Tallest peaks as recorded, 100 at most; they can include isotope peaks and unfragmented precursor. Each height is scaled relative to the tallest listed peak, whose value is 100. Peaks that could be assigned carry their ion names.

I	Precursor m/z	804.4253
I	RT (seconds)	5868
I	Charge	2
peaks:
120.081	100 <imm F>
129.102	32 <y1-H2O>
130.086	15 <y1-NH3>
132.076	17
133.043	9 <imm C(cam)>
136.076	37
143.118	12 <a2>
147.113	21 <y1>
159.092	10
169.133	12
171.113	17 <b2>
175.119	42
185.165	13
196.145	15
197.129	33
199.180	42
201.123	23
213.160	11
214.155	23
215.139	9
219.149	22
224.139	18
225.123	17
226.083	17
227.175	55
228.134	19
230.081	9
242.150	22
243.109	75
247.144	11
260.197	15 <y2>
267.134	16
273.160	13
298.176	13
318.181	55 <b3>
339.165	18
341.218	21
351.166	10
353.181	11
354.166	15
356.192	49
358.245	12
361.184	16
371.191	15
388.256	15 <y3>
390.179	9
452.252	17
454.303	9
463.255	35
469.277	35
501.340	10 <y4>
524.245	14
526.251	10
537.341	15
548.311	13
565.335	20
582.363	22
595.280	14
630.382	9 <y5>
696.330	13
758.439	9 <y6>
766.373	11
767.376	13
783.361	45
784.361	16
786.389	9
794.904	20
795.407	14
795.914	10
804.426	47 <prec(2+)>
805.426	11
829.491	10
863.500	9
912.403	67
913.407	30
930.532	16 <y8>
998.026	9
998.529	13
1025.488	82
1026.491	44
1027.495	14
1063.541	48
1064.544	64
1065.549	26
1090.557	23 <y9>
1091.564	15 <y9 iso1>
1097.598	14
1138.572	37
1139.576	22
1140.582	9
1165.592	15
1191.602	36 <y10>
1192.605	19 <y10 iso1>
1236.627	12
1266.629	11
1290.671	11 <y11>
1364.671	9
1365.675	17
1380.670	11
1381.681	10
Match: GLFVTC[+57.0215]TAQEIQIK (almost certain)
Modified residues: carbamidomethylation on C6
Bond coverage: 11 of 13
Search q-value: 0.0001
Source protein: ZP domain-containing protein (NEMVEDRAFT_v1g204835, A7S0C8)
Location: 66-79
Protein's organism: Nematostella vectensis
Precursor neutral mass: 1606.836 Da
Order taken from the database: G1-L2, T7-A8
Likely also present: LLNQLLESTAYGER, 2+, precursor 803.93. Ions: 175.12 = y1 | 227.18 = b2 | 341.22 = b3 | 361.18 = y3 | 469.28 = b4 | 524.25 = y4 | 582.36 = b5 | 595.28 = y5 | 696.33 = y6 | 783.36 = y7 | 912.40 = y8 | 1025.49 = y9 | 1138.57 = y10 | 1266.63 = y11 | 1380.67 = y12

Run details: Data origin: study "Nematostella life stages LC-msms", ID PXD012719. The sample comes from Nematostella vectensis. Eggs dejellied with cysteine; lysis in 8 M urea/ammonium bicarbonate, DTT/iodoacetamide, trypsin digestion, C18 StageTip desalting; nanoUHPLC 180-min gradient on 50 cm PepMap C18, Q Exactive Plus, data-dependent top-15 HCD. Protease for the digest: trypsin. For these spectra the fragmentation method was HCD.